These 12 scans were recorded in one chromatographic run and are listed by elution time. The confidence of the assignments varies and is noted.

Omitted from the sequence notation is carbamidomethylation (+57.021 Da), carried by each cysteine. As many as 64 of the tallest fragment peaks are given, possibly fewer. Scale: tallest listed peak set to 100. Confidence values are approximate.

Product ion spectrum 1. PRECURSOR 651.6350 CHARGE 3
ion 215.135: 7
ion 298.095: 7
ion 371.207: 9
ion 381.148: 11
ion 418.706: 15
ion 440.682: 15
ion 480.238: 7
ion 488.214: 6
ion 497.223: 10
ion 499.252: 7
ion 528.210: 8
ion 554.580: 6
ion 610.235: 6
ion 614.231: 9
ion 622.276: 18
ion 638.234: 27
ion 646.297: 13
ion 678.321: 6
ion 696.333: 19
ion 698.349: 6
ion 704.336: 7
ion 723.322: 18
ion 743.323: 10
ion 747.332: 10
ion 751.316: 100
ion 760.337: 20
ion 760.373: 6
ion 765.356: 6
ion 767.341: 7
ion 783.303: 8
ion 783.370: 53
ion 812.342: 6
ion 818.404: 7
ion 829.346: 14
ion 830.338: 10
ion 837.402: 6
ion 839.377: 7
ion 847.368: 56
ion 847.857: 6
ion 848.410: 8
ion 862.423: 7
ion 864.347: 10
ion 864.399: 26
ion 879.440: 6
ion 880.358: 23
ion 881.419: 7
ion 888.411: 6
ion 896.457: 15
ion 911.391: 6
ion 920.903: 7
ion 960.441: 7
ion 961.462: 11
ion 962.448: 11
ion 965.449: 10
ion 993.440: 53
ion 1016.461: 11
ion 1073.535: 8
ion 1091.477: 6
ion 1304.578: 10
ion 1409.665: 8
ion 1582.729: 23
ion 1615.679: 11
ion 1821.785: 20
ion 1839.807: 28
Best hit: LPCHGGEIELSNM[+15.9949]QHSK (confident)
Elemental formula: C80H129N25O28S2
Explained intensity: 58%
Bonds covered: 10 of 16
Precursor neutral mass: 1951.883 Da
Peaks accounted for:
* 371.207 = y3
* 499.252 = y4
* 646.297 = y5
* 760.337 = y6
* 847.368 = y7
* 960.441 = y8
* 1839.807 = y16
* 622.276 = b6
* 751.316 = b7
* 864.399 = b8
* 993.440 = b9
* 497.223 = b9^2+
* 783.370 = y7-CH4SO
* 830.338 = y7-NH3
* 896.457 = y8-CH4SO
* 1821.785 = y16-H2O
* 911.391 = y16-H2O^2+
* 488.214 = b9-H2O^2+
* 723.322 = a7
* 965.449 = a9
* 298.095 = internal CH
* 381.148 = internal HGGE
* 638.234 = internal PCHGGE

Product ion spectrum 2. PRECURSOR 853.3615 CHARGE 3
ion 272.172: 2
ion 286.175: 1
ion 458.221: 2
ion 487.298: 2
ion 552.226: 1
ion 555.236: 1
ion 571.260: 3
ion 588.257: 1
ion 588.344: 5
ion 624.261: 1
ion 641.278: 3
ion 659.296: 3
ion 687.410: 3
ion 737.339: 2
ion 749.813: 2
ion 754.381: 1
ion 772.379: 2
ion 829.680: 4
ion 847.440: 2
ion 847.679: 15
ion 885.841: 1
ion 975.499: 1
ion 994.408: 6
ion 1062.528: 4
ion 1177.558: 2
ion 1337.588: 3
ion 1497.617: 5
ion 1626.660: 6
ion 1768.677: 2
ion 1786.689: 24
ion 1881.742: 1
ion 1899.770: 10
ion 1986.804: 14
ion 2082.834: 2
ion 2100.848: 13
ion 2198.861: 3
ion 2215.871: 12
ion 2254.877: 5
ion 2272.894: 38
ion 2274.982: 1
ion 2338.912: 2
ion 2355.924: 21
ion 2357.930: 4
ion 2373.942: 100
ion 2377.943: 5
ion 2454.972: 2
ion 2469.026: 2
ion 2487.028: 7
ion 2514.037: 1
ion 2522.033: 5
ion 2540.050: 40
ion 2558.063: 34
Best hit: ALTGDNSICECCDSQCVTSKPR (confident)
Elemental formula: C98H164N32O40S4
Explained intensity: 81%
Bonds covered: 19 of 21
Precursor neutral mass: 2557.063 Da
Peaks accounted for:
* 272.172 = y2
* 487.298 = y4
* 588.344 = y5
* 687.410 = y6
* 847.440 = y7
* 975.499 = y8
* 1062.528 = y9
* 1177.558 = y10
* 1337.588 = y11
* 1497.617 = y12
* 1626.660 = y13
* 1786.689 = y14
* 1899.770 = y15
* 1986.804 = y16
* 2100.848 = y17
* 2215.871 = y18
* 2272.894 = y19
* 2373.942 = y20
* 2487.028 = y21
* 829.680 = y21^3+
* 286.175 = b3
* 458.221 = b5
* 659.296 = b7
* 772.379 = b8
* 1768.677 = y14-H2O
* 2082.834 = y17-H2O
* 2198.861 = y18-NH3
* 2254.877 = y19-H2O
* 2355.924 = y20-H2O
* 2469.026 = y21-H2O
* 555.236 = b6-NH3
* 847.679 = p-NH3^3+
* 2558.063 = p

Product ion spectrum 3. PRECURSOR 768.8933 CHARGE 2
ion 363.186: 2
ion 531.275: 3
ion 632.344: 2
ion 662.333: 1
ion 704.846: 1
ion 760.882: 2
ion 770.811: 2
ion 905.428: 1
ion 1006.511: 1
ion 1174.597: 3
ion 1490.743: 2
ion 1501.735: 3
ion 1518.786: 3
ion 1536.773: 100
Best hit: ITFNRPYNPATDK (fairly confident)
Elemental formula: C69H105N19O21
Explained intensity: 89%
Bonds covered: 3 of 12
Precursor neutral mass: 1535.772 Da
Peaks accounted for:
* 363.186 = y3
* 531.275 = y5
* 905.428 = y8
* 632.344 = b5
* 1006.511 = b8
* 1174.597 = b10
* 1536.773 = p

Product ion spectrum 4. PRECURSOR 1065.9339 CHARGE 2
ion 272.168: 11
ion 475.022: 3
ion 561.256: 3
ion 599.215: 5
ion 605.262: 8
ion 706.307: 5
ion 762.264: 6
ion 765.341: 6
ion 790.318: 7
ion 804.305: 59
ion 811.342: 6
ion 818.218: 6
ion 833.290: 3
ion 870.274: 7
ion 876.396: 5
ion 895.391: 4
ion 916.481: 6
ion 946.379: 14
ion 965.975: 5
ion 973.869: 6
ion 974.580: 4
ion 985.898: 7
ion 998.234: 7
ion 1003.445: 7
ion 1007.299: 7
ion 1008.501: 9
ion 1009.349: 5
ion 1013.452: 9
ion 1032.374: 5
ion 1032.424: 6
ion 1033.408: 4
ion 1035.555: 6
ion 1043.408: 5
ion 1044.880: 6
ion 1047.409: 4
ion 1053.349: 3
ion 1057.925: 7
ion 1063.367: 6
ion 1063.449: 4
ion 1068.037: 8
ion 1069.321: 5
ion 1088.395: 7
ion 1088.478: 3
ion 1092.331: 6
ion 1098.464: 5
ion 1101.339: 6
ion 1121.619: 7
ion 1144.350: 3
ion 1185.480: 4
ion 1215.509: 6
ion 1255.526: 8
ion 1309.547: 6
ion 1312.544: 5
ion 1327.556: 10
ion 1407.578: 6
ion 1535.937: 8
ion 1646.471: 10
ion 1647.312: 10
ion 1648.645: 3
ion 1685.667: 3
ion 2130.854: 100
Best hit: SVSTADYSTDASAAPCCDPR (fairly confident)
Elemental formula: C84H131N25O36S2
Explained intensity: 46%
Bonds covered: 8 of 19
Precursor neutral mass: 2129.853 Da
Peaks accounted for:
* 272.168 = y2
* 804.305 = y6
* 946.379 = y8
* 1033.408 = y9
* 1407.578 = y13
* 1685.667 = y15
* 561.256 = b6
* 811.342 = b8
* 1098.464 = b11
* 1185.480 = b12
* 1327.556 = b14
* 706.307 = b7-H2O
* 1309.547 = b14-H2O
* 2130.854 = p

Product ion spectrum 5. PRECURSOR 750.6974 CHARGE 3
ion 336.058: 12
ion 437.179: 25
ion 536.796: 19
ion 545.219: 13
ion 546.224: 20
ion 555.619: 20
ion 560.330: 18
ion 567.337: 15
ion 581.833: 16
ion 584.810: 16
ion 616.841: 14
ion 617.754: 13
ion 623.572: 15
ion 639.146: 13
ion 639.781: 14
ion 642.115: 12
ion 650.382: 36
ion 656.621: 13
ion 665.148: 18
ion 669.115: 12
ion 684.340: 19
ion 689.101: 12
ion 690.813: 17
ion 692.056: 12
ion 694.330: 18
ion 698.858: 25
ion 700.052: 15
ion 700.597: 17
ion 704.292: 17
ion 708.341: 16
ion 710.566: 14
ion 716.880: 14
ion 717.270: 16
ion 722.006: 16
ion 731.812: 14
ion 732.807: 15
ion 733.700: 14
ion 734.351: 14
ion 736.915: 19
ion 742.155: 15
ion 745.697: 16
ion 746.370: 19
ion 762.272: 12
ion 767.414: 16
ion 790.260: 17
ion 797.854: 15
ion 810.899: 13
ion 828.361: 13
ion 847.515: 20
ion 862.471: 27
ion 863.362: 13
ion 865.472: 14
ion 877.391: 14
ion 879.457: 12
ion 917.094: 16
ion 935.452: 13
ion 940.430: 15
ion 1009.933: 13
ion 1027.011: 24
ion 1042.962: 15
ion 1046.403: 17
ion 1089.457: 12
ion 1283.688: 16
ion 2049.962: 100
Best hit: TVAVKPHITDVGVDTCYSCK (fairly confident)
Elemental formula: C96H156N26O32S2
Explained intensity: 19%
Bonds covered: 5 of 19
Precursor neutral mass: 2249.070 Da
Peaks accounted for:
* 717.270 = y5
* 545.219 = y9^2+
* 940.430 = y16^2+
* 2049.962 = y18
* 716.880 = b14^2+
* 767.414 = b15^2+
* 650.382 = b13-H2O^2+

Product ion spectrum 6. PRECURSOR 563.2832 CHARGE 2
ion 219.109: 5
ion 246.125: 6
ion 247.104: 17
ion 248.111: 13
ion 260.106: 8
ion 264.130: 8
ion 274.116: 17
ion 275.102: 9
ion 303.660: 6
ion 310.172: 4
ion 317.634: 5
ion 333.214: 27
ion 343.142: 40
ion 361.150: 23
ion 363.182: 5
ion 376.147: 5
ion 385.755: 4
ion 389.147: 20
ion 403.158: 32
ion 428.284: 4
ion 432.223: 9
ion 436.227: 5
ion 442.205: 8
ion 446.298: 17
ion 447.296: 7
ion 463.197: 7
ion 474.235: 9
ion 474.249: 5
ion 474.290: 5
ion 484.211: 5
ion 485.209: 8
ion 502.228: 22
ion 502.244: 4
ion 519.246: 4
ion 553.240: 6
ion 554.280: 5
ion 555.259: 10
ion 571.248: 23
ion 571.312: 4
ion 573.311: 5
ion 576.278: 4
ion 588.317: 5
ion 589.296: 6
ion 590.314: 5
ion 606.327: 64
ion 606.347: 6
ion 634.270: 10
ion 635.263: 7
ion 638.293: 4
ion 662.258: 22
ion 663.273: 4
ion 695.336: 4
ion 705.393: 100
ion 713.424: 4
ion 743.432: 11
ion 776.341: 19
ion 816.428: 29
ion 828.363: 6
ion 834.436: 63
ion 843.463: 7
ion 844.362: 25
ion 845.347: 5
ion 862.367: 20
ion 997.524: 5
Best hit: QYEVCLSVK (confident)
Elemental formula: C49H80N12O16S
Explained intensity: 58%
Bonds covered: 5 of 8
Precursor neutral mass: 1124.552 Da
Peaks accounted for:
* 333.214 = y3
* 446.298 = y4
* 606.327 = y5
* 705.393 = y6
* 834.436 = y7
* 428.284 = y4-H2O
* 588.317 = y5-H2O
* 589.296 = y5-NH3
* 816.428 = y7-H2O
* 274.116 = b2-H2O
* 275.102 = b2-NH3
* 403.158 = b3-H2O
* 502.228 = b4-H2O
* 662.258 = b5-H2O
* 776.341 = b6-NH3
* 862.367 = b7-H2O
* 264.130 = a2
* 554.280 = p-H2O^2+
* 260.106 = internal VC
* 389.147 = internal EVC

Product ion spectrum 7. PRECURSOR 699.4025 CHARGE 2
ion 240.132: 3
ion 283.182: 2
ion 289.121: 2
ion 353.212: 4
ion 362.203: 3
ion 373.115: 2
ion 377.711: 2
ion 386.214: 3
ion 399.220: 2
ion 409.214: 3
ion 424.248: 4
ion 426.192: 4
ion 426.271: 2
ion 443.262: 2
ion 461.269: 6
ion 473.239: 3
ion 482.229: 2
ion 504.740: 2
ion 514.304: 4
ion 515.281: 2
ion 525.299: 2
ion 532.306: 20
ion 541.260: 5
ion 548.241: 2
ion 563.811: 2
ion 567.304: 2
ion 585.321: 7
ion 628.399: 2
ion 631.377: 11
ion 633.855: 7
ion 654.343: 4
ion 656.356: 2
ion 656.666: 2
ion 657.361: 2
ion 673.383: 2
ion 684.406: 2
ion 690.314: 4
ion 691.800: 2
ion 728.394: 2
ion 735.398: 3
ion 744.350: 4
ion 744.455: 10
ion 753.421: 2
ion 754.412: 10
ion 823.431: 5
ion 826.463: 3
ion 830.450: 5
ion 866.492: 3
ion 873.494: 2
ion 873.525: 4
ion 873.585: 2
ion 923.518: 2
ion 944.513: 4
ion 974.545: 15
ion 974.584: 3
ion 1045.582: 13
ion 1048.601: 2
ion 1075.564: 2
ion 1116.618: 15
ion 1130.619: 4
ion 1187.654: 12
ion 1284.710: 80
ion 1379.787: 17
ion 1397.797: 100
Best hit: IPAAATELVAVQSK (confident)
Elemental formula: C62H108N16O20
Explained intensity: 71%
Bonds covered: 11 of 13
Precursor neutral mass: 1396.790 Da
Peaks accounted for:
* 362.203 = y3
* 461.269 = y4
* 532.306 = y5
* 631.377 = y6
* 744.455 = y7
* 873.494 = y8
* 974.545 = y9
* 1045.582 = y10
* 1116.618 = y11
* 1187.654 = y12
* 1284.710 = y13
* 353.212 = b4
* 424.248 = b5
* 525.299 = b6
* 654.343 = b7
* 866.492 = b9
* 443.262 = y4-H2O
* 515.281 = y5-NH3
* 585.321 = y12-H2O^2+
* 633.855 = y13-H2O^2+
* 1397.797 = p
* 240.132 = internal PAA
* 541.260 = internal PAAATE

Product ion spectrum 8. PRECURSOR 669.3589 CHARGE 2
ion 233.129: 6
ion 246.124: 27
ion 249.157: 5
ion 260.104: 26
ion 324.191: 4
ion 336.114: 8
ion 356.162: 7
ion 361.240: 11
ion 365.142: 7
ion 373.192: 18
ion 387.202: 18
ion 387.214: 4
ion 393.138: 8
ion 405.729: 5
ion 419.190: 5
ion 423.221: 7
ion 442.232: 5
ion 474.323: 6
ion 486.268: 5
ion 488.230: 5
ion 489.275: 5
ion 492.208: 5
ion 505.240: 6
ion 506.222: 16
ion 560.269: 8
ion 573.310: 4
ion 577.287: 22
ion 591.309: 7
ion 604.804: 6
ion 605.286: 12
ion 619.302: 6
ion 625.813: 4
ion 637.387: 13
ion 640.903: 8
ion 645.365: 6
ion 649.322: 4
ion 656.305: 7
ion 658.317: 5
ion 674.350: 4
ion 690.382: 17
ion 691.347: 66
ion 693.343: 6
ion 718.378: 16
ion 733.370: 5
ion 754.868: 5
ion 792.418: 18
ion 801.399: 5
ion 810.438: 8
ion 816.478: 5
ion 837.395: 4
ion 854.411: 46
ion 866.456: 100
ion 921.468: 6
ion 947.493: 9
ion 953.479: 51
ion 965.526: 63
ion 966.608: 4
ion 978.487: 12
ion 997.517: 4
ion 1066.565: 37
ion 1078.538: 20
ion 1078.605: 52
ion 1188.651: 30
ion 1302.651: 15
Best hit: MQIVGGDYILTK (confident)
Elemental formula: C60H100N14O18S
Explained intensity: 39%
Bonds covered: 6 of 11
Precursor neutral mass: 1336.703 Da
Peaks accounted for:
* 361.240 = y3
* 474.323 = y4
* 637.387 = y5
* 866.456 = y8
* 965.526 = y9
* 1078.605 = y10
* 260.104 = b2
* 373.192 = b3
* 792.418 = y7-NH3
* 1188.651 = y11-H2O
* 356.162 = b3-NH3
* 336.114 = internal GDY
* 393.138 = internal GGDY

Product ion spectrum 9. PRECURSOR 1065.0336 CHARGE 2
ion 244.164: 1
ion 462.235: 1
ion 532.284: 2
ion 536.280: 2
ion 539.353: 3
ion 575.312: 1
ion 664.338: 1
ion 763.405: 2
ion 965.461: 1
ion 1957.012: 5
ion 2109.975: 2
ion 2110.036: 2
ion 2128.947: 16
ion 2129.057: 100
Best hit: GDIHLQVSDTPTLGYPPYR (fairly confident)
Elemental formula: C96H145N25O30
Explained intensity: 81%
Bonds covered: 6 of 18
Precursor neutral mass: 2128.053 Da
Peaks accounted for:
* 532.284 = y4
* 1957.012 = y17
* 536.280 = b5
* 664.338 = b6
* 763.405 = b7
* 965.461 = b9
* 2129.057 = p

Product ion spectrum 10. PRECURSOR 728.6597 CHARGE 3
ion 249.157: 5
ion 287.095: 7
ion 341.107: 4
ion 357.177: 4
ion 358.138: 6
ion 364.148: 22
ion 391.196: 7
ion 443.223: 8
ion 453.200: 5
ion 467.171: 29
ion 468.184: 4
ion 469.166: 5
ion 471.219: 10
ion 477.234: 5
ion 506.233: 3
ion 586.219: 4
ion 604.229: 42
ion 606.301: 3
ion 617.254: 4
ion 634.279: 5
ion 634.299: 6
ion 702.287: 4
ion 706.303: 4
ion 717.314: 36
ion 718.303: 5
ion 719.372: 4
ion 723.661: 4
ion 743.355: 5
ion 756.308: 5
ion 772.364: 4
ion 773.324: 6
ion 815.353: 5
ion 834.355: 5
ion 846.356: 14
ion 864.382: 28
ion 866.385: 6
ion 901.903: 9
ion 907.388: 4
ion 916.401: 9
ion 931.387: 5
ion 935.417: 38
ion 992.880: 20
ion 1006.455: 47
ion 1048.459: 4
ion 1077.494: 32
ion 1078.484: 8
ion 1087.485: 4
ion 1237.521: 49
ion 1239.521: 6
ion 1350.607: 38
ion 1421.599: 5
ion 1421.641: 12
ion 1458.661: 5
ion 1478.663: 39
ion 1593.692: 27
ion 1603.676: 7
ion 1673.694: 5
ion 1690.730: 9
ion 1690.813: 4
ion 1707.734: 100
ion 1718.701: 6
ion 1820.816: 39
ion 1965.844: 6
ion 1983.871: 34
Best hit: AEYINDGALCAAAFLHCCK (confident)
Elemental formula: C93H142N26O29S3
Explained intensity: 74%
Bonds covered: 15 of 18
Precursor neutral mass: 2182.957 Da
Peaks accounted for:
* 467.171 = y3
* 604.229 = y4
* 717.314 = y5
* 864.382 = y6
* 935.417 = y7
* 1006.455 = y8
* 1077.494 = y9
* 1237.521 = y10
* 1350.607 = y11
* 1421.641 = y12
* 1478.663 = y13
* 1593.692 = y14
* 1707.734 = y15
* 1820.816 = y16
* 1983.871 = y17
* 364.148 = b3
* 477.234 = b4
* 706.303 = b6
* 834.355 = b8
* 586.219 = y4-H2O
* 901.903 = y16-H2O^2+
* 1048.459 = y18-NH3^2+
* 287.095 = internal NDG
* 357.177 = internal DGAL
* 391.196 = internal YIN

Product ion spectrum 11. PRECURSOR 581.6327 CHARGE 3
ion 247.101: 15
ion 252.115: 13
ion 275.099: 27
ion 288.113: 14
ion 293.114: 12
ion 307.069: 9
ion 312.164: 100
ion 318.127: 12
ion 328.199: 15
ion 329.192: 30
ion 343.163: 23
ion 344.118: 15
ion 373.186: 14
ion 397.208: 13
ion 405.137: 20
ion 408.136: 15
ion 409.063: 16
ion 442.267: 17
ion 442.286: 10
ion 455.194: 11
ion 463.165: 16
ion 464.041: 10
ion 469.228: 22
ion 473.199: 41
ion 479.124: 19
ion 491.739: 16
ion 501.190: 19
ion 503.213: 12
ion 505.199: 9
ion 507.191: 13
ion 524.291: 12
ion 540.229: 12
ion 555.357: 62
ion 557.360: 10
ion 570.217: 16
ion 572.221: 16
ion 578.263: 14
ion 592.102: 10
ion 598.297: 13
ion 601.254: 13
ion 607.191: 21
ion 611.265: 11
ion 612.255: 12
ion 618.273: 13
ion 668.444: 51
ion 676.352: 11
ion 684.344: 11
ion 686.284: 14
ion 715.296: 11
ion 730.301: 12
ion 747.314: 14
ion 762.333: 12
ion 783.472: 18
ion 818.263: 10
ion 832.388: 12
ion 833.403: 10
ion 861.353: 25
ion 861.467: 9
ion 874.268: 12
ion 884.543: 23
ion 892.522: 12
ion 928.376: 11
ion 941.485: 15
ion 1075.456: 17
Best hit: EPEYDLNVDILLPGR (tentative); alternatively EPEYDLNVDLLLPGR (tentative)
The I/L forms fit the peaks equally well.
Precursor neutral mass: 1741.876 Da
Peaks accounted for (first sequence):
* 329.192 = y3
* 555.357 = y5
* 668.444 = y6
* 783.472 = y7
* 747.314 = b6
* 861.353 = b7
* 1075.456 = b9
* 312.164 = y3-NH3
* 501.190 = b4-H2O
* 343.163 = internal DLN
* 408.136 = internal EYD
* 618.273 = internal PEYDL

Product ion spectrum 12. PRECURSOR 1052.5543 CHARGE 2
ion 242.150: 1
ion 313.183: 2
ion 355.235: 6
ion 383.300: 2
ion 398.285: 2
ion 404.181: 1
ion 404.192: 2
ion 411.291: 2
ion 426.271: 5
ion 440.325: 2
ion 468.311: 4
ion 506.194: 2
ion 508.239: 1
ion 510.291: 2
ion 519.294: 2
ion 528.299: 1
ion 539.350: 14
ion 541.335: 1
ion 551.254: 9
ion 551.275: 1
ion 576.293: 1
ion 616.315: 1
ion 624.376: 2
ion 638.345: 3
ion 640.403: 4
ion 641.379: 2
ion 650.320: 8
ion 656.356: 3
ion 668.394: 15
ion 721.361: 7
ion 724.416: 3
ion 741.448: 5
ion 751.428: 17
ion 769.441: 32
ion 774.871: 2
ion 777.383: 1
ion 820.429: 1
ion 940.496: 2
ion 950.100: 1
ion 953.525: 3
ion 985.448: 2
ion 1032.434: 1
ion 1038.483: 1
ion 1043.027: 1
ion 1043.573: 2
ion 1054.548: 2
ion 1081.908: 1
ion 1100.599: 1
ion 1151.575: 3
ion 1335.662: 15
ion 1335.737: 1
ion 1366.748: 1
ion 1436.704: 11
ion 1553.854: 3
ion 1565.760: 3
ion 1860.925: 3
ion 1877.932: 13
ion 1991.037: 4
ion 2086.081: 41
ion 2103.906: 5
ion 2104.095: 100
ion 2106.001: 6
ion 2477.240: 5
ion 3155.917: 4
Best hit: ILQLAETPSPFSVAVFNDR (confident)
Elemental formula: C96H150N24O29
Explained intensity: 72%
Bonds covered: 13 of 18
Precursor neutral mass: 2103.094 Da
Peaks accounted for:
* 404.192 = y3
* 551.254 = y4
* 650.320 = y5
* 721.361 = y6
* 820.429 = y7
* 1151.575 = y10
* 576.293 = y10^2+
* 1335.662 = y12
* 1436.704 = y13
* 1565.760 = y14
* 1877.932 = y17
* 1991.037 = y18
* 355.235 = b3
* 468.311 = b4
* 539.350 = b5
* 668.394 = b6
* 769.441 = b7
* 953.525 = b9
* 1553.854 = b15
* 774.871 = y14-NH3^2+
* 1860.925 = y17-NH3
* 751.428 = b7-H2O
* 640.403 = a6
* 741.448 = a7
* 2104.095 = p
* 242.150 = internal LQ
* 313.183 = internal QLA
* 426.271 = internal LQLA

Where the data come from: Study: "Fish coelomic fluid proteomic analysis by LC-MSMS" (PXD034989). Proteins were digested with trypsin. Instrument for these spectra: timsTOF Pro.